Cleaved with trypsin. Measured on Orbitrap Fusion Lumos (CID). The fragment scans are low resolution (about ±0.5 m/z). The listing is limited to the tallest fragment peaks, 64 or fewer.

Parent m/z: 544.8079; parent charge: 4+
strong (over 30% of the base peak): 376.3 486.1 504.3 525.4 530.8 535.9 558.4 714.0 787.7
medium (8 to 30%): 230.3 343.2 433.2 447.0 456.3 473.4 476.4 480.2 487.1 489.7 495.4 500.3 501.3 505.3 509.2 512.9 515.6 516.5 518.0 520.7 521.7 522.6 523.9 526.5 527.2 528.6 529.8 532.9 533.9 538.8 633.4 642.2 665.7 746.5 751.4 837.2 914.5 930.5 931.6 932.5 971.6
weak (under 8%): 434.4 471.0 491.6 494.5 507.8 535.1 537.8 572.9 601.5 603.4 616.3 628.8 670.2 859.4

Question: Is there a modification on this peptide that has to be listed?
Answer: Yep: a TMT 6/10/11-plex tag on the N-terminus and a TMT 6/10/11-plex tag on K14.

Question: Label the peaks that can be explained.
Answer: 376.3: y1+; 504.3: y2+; 603.4: y3+; 665.7: y9++; 343.2: b1+; 714.0: b10++; 787.7: b11++; 837.2: b12++; 505.3: y2+ M+1

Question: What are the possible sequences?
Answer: (tmt)-LFVEESIHNQFVQK(tmt)
Estimated confidence: confident, 98%

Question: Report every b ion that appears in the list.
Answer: b1, b10, b11 and b12.

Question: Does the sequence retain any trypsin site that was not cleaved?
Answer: Missed cleavages: none.